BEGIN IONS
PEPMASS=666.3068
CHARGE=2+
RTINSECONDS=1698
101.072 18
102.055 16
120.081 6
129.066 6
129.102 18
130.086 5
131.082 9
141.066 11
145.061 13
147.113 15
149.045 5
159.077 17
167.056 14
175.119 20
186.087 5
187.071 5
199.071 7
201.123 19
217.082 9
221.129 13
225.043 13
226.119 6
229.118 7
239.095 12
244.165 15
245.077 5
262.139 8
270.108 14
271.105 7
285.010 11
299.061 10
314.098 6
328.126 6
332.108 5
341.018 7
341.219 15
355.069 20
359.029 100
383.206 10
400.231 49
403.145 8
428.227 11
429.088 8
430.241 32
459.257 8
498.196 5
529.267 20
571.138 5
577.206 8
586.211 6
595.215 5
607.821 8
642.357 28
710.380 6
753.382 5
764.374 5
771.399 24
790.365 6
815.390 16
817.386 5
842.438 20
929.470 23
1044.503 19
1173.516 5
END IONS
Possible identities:
- ASEDSAELEPQR (prob. 0.99)
Modifications: none | Elemental formula: C53H86N16O24 | Monoisotopic mass: 1330.6001 Da | Error: -0.8 ppm | Bond coverage: 8 of 11 | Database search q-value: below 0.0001 | Taxon: Drosophila melanogaster | Precursor neutral mass: 1330.599 Da
Fragment annotation: 101.072 -> imm. Q, 102.055 -> imm. E, 131.082 -> a2, 141.066 -> b2-H2O, 159.077 -> b2, 175.119 -> y1, 270.108 -> b3-H2O, 314.098 -> internal-SED-H2O, 332.108 -> internal-SED, 383.206 -> y3-NH3, 400.231 -> y3, 403.145 -> b4, 642.357 -> y5, 771.399 -> y6, 842.438 -> y7, 929.470 -> y8, 1044.503 -> y9

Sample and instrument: The sample under study is from Drosophila melanogaster. The digesting enzyme was trypsin. Instrument = Q Exactive; fragmentation = HCD.